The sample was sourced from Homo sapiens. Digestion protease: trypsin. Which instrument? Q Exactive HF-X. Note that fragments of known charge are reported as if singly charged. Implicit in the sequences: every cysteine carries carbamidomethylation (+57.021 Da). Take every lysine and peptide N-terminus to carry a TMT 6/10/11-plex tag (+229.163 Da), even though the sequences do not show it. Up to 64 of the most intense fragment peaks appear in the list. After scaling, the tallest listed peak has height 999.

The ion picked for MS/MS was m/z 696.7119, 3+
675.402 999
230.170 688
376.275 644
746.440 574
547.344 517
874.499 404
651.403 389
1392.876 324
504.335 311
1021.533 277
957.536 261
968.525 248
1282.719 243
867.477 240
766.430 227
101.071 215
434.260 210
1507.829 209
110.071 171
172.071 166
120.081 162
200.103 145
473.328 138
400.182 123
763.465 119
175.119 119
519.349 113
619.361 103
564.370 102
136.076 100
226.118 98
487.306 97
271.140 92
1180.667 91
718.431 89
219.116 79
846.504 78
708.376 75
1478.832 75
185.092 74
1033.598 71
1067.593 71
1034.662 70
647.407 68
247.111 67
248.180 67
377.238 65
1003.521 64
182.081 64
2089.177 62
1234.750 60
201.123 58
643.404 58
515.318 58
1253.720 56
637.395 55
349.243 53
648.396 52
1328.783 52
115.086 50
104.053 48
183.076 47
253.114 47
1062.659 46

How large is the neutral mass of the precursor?
Neutral mass = 3 × (m/z − 1.00728) = 2087.114 Da.

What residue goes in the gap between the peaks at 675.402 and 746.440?
The match is alanine (A): gap 71.038, residue mass 71.037.

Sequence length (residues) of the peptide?
The peptide is 14 residues long.

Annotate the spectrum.
376.275 → y1 +K
504.335 → y2 +Q
651.403 → y3 +F
766.430 → y4 +D
867.477 → y5 +T
968.525 → y6 +T
1067.593 → y7 +V
377.238 → b1 +F
434.260 → b2 +G
547.344 → b3 +I
675.402 → b4 +Q
746.440 → b5 +A
874.499 → b6 +Q
1021.533 → b7 +M[+15.9949]
487.306 → y2-NH3
957.536 → b7-CH4SO
1003.521 → b7-H2O
349.243 → a1
519.349 → a3
647.407 → a4
846.504 → a6
200.103 → int. QA
201.123 → int. VT
219.116 → int. M[+15.9949]V-CO
247.111 → int. M[+15.9949]V
101.071 → immonium Q
104.053 → immonium M
120.081 → immonium F
230.170 → cleaved tag

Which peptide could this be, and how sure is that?
FGIQAQM[+15.9949]VTTDFQK
Posterior probability: 99%
Also possible: none in contention